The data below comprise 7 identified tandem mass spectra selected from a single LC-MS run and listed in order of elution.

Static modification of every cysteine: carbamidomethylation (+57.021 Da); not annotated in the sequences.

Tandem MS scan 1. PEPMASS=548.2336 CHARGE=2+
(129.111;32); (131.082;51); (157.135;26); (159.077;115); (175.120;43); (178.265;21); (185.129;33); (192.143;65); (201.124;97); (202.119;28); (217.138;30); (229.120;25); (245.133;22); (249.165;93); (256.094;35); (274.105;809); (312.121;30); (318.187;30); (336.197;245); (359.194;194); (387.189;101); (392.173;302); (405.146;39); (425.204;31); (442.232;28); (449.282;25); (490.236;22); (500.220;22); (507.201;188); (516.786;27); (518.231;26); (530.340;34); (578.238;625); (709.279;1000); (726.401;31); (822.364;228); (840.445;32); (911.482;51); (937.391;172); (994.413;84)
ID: TGDIMADGCR
ID confidence: 0.99
Modifications: only the fixed ones
Elemental formula: C41H70N14O17S2
Monoisotopic mass: 1094.4485 Da
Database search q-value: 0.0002
Peak labels:
m/z 175.12: y1
m/z 392.17: y3
m/z 507.20: y4
m/z 578.24: y5
m/z 709.28: y6
m/z 822.36: y7
m/z 937.39: y8
m/z 994.41: y9
m/z 159.08: b2
m/z 274.11: b3
m/z 387.19: b4
m/z 518.23: b5
m/z 256.09: b3-H2O
m/z 500.22: b5-H2O
m/z 131.08: a2
m/z 359.19: a4
m/z 490.24: a5
m/z 201.12: internal DI-CO
m/z 217.14: internal IM-CO
m/z 229.12: internal DI
m/z 245.13: internal IM

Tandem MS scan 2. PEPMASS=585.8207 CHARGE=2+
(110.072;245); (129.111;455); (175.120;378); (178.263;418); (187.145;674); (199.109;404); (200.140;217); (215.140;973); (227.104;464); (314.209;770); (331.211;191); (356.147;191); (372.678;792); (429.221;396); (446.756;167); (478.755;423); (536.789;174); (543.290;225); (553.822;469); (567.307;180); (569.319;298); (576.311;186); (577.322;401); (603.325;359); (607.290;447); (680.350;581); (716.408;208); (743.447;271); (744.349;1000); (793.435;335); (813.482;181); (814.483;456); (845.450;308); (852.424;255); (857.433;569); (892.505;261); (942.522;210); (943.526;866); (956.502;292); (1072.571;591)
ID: TLVIHEVM(ox)GR
ID confidence: 0.99
Modifications: oxidation on M8
Elemental formula: C50H87N15O15S
Monoisotopic mass: 1169.6227 Da
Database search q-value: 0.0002
Peak labels:
m/z 175.12: y1
m/z 607.29: y5
m/z 744.35: y6
m/z 372.68: y6^2+
m/z 857.43: y7
m/z 429.22: y7^2+
m/z 956.50: y8
m/z 478.76: y8^2+
m/z 215.14: b2
m/z 314.21: b3
m/z 543.29: y5-CH4SO
m/z 680.35: y6-CH4SO
m/z 793.44: y7-CH4SO
m/z 892.51: y8-CH4SO
m/z 446.76: y8-CH4SO^2+
m/z 187.15: a2
m/z 553.82: parent-CH4SO^2+
m/z 110.07: imm H

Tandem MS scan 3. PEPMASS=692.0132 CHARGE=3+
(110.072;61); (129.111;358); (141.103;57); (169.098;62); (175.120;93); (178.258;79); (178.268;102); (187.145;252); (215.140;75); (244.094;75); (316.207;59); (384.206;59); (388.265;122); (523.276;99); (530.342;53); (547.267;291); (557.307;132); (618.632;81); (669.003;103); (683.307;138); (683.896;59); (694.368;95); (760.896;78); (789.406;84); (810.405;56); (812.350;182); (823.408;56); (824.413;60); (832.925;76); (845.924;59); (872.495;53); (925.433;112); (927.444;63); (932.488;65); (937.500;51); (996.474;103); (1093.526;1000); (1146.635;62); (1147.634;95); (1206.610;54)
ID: APGWSGPGMSPIIEHPDVAR
ID confidence: 0.90
Modifications: none
Elemental formula: C92H140N26O27S
Monoisotopic mass: 2073.0102 Da
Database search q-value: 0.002
Peak labels:
m/z 175.12: y1
m/z 557.31: y5
m/z 694.37: y6
m/z 823.41: y7
m/z 1146.64: y10
m/z 169.10: b2
m/z 141.10: a2
m/z 110.07: imm H
m/z 824.41: y7 13C

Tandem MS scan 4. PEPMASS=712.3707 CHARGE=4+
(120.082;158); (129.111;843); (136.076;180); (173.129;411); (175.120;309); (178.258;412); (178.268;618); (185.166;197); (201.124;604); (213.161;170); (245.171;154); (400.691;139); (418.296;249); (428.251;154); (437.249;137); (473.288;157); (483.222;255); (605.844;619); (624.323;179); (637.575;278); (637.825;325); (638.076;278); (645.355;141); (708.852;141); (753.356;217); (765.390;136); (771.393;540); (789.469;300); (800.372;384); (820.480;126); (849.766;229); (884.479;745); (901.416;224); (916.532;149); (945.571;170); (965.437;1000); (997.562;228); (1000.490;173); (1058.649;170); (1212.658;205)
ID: TVVPGFIDTHLHIESSLVTPHEFDR
ID confidence: 0.90
Modifications: none
Elemental formula: C129H196N34O39
Monoisotopic mass: 2845.4399 Da
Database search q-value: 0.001
Peak labels:
m/z 175.12: y1
m/z 800.37: y6
m/z 400.69: y6^2+
m/z 901.42: y7
m/z 1000.49: y8
m/z 708.85: y12^2+
m/z 765.39: y13^2+
m/z 849.77: y22^3+
m/z 637.58: y22^4+
m/z 201.12: b2
m/z 173.13: a2
m/z 120.08: imm F
m/z 637.83: y22^4+ 13C
m/z 638.08: y22^4+ 13C2

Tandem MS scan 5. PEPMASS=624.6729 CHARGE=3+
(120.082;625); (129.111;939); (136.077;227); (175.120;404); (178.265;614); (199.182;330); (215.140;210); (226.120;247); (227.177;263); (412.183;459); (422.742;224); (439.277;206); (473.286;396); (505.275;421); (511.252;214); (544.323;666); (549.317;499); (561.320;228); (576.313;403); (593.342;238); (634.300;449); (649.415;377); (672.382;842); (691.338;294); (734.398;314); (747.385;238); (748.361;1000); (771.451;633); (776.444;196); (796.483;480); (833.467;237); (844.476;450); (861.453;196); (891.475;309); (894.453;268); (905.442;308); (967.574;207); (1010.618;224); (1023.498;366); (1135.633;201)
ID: ASLGVQSFDPVVQAAINR
ID confidence: 0.90
Modifications: none
Elemental formula: C82H134N24O26
Monoisotopic mass: 1870.9901 Da
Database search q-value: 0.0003
Peak labels:
m/z 175.12: y1
m/z 473.29: y4
m/z 544.32: y5
m/z 672.38: y6
m/z 771.45: y7
m/z 967.57: y9
m/z 905.44: b9
m/z 120.08: imm F

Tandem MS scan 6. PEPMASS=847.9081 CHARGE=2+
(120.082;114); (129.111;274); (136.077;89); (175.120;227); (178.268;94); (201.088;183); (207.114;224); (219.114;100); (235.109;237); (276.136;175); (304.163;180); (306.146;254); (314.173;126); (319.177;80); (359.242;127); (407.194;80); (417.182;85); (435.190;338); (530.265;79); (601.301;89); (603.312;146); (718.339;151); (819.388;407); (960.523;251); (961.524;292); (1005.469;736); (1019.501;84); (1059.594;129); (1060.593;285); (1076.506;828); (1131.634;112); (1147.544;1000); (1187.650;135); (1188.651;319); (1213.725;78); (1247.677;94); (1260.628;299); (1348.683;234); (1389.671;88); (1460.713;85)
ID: SFAEIAAWTDEDIAR
ID confidence: 0.99
Modifications: none
Elemental formula: C75H111N19O26
Monoisotopic mass: 1693.7948 Da
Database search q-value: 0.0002
Peak labels:
m/z 175.12: y1
m/z 359.24: y3
m/z 603.31: y5
m/z 718.34: y6
m/z 819.39: y7
m/z 1005.47: y8
m/z 1076.51: y9
m/z 1147.54: y10
m/z 1260.63: y11
m/z 1389.67: y12
m/z 1460.71: y13
m/z 235.11: b2
m/z 306.15: b3
m/z 435.19: b4
m/z 417.18: b4-H2O
m/z 530.27: b5-H2O
m/z 601.30: b6-H2O
m/z 207.11: a2
m/z 407.19: a4
m/z 201.09: internal AE
m/z 314.17: internal AEI
m/z 120.08: imm F
Probable second peptide in the scan: FAGACGAVIPAFLDER, charge 2, m/z 847.42; its peaks: b2 219.11, b3 276.14, y2 304.16, y8 960.52, y9 1059.59, y11 1187.65

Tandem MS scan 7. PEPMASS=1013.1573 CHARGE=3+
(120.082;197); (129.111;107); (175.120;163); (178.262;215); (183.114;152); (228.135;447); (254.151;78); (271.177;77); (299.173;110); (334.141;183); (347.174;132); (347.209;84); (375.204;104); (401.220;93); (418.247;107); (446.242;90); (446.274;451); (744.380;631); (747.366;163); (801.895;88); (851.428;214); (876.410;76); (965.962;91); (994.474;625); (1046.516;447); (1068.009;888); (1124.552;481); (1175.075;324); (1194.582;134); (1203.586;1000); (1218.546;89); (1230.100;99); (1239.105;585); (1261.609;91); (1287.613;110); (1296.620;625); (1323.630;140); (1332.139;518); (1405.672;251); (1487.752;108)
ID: GAVFADAGTLFGNDVDLRGDGIEGEDASLR
ID confidence: 0.99
Modifications: none
Elemental formula: C129H201N37O48
Monoisotopic mass: 3036.4425 Da
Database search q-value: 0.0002
Peak labels:
m/z 175.12: y1
m/z 446.27: y4
m/z 747.37: y7
m/z 876.41: y8
m/z 1046.52: y10
m/z 1487.75: y14
m/z 744.38: y14^2+
m/z 801.90: y15^2+
m/z 851.43: y16^2+
m/z 965.96: y18^2+
m/z 994.47: y19^2+
m/z 1068.01: y20^2+
m/z 1124.55: y21^2+
m/z 1175.08: y22^2+
m/z 1203.59: y23^2+
m/z 1405.67: y27^2+
m/z 228.14: b3
m/z 375.20: b4
m/z 446.24: b5
m/z 271.18: y2-NH3
m/z 1194.58: y23-H2O^2+
m/z 1323.63: y26-NH3^2+
m/z 347.21: a4
m/z 418.25: a5
m/z 334.14: internal FAD
m/z 120.08: imm F

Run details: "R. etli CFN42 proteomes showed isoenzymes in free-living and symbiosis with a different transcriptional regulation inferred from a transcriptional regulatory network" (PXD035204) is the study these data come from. Source species: Rhizobium etli CFN 42. Proteins were digested with trypsin. Peptides were fragmented with HCD and the spectra were recorded on LTQ.